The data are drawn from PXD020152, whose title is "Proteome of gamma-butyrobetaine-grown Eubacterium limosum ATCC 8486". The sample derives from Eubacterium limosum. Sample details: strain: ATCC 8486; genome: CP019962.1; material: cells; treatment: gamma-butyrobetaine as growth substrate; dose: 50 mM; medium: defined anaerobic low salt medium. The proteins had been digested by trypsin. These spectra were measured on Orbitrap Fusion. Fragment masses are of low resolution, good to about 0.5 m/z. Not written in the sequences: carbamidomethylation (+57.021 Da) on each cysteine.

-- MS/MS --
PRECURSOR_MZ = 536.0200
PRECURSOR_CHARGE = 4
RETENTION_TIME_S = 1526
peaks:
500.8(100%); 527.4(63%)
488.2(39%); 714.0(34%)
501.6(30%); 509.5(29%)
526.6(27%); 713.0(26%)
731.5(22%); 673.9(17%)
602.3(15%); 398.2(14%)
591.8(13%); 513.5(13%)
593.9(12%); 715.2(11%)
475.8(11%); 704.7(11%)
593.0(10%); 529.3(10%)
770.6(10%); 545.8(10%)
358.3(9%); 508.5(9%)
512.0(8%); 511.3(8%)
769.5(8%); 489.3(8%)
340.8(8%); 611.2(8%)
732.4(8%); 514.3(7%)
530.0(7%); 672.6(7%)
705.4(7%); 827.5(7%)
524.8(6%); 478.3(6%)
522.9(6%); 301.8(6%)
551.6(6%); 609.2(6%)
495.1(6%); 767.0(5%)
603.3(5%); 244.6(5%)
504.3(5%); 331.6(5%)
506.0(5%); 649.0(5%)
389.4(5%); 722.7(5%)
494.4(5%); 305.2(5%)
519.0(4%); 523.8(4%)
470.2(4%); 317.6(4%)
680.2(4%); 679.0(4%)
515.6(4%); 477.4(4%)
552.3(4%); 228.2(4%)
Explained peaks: 488.2 -> y4+; 602.3 -> y5+ +N; 358.3 -> y6++ +I; 593.9 -> y10++; 673.9 -> y11++ +C; 731.5 -> y12++ +D; 767.0 -> y13++ +A; 609.2 -> b6+; 680.2 -> b7+ +A; 398.2 -> b8++ +D; 478.3 -> b9++ +C; 714.0 -> b13++; 770.6 -> b14++ +I; 489.3 -> y4+ isotope; 603.3 -> y5+ isotope
Suggested sequence: VHTGLTADCTKLEINPEDK
Probability correct: 99%
PTMs: only the fixed ones
Mass error: +1.8 ppm
Matched intensity: 27%
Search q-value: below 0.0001
Source protein: Electron transfer flavoprotein subunit alpha (B2M23_01170, A0A0U3GD27)
Location: 117-135
Neutral mass: 2140.051 Da
Stretches of unproven order: V1-T6, T10-E13, P16-K19